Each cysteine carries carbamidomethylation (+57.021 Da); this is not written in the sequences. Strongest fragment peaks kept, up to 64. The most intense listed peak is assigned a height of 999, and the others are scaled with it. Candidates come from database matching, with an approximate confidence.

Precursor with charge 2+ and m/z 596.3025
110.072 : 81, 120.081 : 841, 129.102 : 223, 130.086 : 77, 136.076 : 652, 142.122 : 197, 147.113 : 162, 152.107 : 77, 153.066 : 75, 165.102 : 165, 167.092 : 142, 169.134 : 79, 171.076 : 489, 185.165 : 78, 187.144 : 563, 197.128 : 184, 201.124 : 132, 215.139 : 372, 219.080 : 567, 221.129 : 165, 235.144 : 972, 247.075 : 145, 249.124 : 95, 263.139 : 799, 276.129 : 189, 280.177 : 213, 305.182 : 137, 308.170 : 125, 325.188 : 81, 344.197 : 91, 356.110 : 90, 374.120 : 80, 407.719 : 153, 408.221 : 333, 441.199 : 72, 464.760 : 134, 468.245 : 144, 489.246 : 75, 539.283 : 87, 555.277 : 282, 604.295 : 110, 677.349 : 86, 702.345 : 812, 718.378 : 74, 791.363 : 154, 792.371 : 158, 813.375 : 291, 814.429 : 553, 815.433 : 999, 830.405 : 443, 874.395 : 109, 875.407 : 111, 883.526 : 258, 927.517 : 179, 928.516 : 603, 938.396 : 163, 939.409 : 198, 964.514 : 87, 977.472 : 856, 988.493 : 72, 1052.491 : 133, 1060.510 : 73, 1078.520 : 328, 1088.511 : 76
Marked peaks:
- 977.472: y8
- 120.081: immonium F
- 702.345: y6
- 136.076: immonium Y
- 187.144: a2
- 830.405: y7
- 215.139: b2
- 1078.520: y9
- 813.375: y7-NH3
- 555.277: y5
- 129.102: y1-H2O
- 197.128: b2-H2O
- 147.113: y1
- 468.245: y4
- 305.182: y3
- 344.197: b3-H2O
- 130.086: y1-NH3
- 1060.510: y9-H2O
Possible sequences:
- LTFQFSYGTK 90%
Modified residues: none
Formula: C57H82N12O16
Mass error: -5.6 ppm
Explained intensity: 39%
Cleavages seen: 8 of 9
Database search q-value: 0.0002
Measured neutral mass: 1190.590 Da

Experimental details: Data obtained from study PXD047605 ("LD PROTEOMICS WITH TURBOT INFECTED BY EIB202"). Sample source (organism): Scophthalmus maximus. Sample details: material: liver lipid droplets; time: 48 hours post-injection; treatment: PBS injection (control). The digest was prepared with trypsin. MS instrument: Q Exactive HF | fragmentation: HCD.